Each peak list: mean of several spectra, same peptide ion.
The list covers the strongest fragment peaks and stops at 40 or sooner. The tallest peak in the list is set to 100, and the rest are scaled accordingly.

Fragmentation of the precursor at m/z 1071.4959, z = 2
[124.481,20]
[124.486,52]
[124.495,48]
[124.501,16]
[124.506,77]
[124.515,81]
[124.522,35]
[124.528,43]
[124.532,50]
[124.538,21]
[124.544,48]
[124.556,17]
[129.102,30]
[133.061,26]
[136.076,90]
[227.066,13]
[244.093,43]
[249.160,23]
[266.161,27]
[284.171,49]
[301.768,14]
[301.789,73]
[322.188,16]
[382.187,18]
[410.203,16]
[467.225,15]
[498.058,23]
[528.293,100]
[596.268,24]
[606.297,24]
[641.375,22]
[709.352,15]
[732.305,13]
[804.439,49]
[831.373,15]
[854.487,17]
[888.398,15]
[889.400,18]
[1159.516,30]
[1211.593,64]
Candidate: DQFFHGVGVDGVY[Phospho]LPFHK
ID confidence: 0.90
Calculated monoisotopic mass: 2140.9772 Da; Organism: Escherichia coli
Explained peaks:
[124.481,20] "none"
[124.486,52] "none"
[124.495,48] "none"
[124.501,16] "none"
[124.506,77] "none"
[124.515,81] "none"
[124.522,35] "none"
[124.528,43] "none"
[124.532,50] "none"
[124.538,21] "none"
[124.544,48] "none"
[124.556,17] "none"
[129.102,30] "y1-H2O"
[133.061,26] "none"
[136.076,90] "imm Y"
[227.066,13] "b2-NH3"
[244.093,43] "b2"
[249.160,23] "none"
[266.161,27] "y2-H2O"
[284.171,49] "y2"
[301.768,14] "none"
[301.789,73] "none"
[322.188,16] "none"
[382.187,18] "int(PFH)"
[410.203,16] "none"
[467.225,15] "none"
[498.058,23] "none"
[528.293,100] "y4"
[596.268,24] "none"
[606.297,24] "none"
[641.375,22] "y5"
[709.352,15] "none"
[732.305,13] "b6"
[804.439,49] "none"
[831.373,15] "b7"
[854.487,17] "none"
[888.398,15] "b8"
[889.400,18] "none"
[1159.516,30] "b11"
[1211.593,64] "none"

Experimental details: The sample was sourced from Escherichia coli. Fragmented by HCD.